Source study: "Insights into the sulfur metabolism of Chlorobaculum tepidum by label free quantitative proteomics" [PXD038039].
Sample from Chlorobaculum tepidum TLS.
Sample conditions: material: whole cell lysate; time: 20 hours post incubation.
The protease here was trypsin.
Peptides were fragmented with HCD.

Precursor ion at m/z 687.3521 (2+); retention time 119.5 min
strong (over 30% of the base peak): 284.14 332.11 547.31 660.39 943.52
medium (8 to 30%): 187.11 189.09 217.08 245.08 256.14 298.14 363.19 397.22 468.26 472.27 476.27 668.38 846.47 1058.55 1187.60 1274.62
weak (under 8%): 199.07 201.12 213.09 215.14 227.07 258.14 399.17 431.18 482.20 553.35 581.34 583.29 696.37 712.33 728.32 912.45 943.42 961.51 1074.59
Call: VSEDPWIALSEK 99%
Modifications: none | Molecular formula: C62H96N14O21 | Calculated monoisotopic mass: 1372.6874 Da | Error: +1.6 ppm | Protein: 30S ribosomal protein S1 (rpsA, Q8KFN4) | Order not shown by the fragments: S10-K12
Fragment annotation:
y8	943.52
y5	547.31
y6	660.39
internal SED	332.11
internal PW	284.14
y11	1274.62
b2	187.11
y9	1058.55
y8²⁺	472.27
y3	363.19
y7	846.47
y4	476.27
internal SE	217.08
y10	1187.60
internal PWIA	468.26
internal PWI	397.22
internal PW-CO	256.14
b3-H2O	298.14
internal ED	245.08
internal SE-CO	189.09
internal PWIALS	668.38
internal PWIAL	581.34
internal SE-H2O	199.07
b4	431.18
y2-H2O	258.14
internal DPW	399.17
internal ED-H2O	227.07
internal LS	201.12
internal DP	213.09